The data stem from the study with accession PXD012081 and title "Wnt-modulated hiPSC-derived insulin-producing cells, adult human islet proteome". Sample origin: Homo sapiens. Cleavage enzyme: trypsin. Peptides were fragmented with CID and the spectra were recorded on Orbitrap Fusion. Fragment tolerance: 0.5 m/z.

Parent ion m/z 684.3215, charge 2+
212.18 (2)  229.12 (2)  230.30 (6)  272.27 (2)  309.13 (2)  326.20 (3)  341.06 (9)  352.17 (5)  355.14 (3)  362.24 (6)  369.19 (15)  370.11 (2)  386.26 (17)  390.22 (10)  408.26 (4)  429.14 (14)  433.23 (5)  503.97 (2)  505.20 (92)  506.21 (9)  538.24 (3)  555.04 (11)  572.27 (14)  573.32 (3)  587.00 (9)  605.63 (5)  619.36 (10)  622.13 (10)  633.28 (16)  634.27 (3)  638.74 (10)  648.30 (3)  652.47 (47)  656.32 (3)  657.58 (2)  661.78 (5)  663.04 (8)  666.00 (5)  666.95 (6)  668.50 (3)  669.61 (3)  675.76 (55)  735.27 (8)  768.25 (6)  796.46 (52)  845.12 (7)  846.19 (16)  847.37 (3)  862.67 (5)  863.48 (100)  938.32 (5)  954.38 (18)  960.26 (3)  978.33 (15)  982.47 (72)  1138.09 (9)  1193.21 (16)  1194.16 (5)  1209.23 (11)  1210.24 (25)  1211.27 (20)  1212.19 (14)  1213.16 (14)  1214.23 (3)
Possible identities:
1. (tmt)-C(cam)DQYWPNR (0.99)
Formula: C57[13C]4H87N16[15N]O17S | Calculated mass: 1366.6291 Da | Share of listed intensity explained: 56% | Bonds covered: 5 of 7 | Measured neutral mass: 1366.628 Da
Peak assignments:
a1 362.24
y3-NH3 369.19
y3-NH3 M+1 370.11
y3 386.26
b1 390.22
b2 505.20
b2 M+1 506.21
y4 572.27
y4 M+1 573.32
b3 633.28
b3 M+1 634.27
p-H2O²⁺ 675.76
y5 735.27
b4 796.46
y6 863.48
y7 978.33
b5 982.47